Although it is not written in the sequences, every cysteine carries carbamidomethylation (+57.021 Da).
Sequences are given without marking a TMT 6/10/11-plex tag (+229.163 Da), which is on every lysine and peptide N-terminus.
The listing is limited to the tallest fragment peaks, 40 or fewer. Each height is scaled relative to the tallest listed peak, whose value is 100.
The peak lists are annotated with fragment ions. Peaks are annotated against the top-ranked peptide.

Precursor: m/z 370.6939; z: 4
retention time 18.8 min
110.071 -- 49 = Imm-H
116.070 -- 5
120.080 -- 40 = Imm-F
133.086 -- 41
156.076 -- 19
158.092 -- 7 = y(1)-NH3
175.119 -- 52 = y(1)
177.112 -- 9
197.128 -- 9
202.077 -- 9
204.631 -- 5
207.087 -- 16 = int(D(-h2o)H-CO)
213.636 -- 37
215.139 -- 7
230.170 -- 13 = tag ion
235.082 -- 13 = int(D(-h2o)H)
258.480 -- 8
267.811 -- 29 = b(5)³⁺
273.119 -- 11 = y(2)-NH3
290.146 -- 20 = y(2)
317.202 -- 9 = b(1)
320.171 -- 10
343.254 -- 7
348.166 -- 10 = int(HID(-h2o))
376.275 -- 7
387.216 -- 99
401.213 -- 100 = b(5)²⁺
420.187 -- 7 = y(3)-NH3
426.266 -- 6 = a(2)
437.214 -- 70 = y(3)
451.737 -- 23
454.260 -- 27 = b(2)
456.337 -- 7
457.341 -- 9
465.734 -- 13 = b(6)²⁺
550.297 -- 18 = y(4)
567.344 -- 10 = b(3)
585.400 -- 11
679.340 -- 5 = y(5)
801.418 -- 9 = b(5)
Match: SHID(-h2o)HEIFDR, 85%
PTMs: dehydration on D4
Molecular formula: C63[13C]4H99N18[15N]O19
Theoretical neutral mass: 1478.7469 Da
Bond coverage: 8 of 9
From protein: 3'-phosphate/5'-hydroxy nucleic acid ligase (EU348_13455, A0A411DPA7)
Location: 187-196
Precursor neutral mass: 1478.746 Da
Residues the ladder does not order: D4-H5

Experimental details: The sample originates from Chryseobacterium sp. P567. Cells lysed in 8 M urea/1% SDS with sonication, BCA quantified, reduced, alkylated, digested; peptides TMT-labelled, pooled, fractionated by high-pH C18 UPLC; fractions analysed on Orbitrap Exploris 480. The digestion used trypsin. Instrument used: Orbitrap Exploris 480. Fragmentation used: HCD.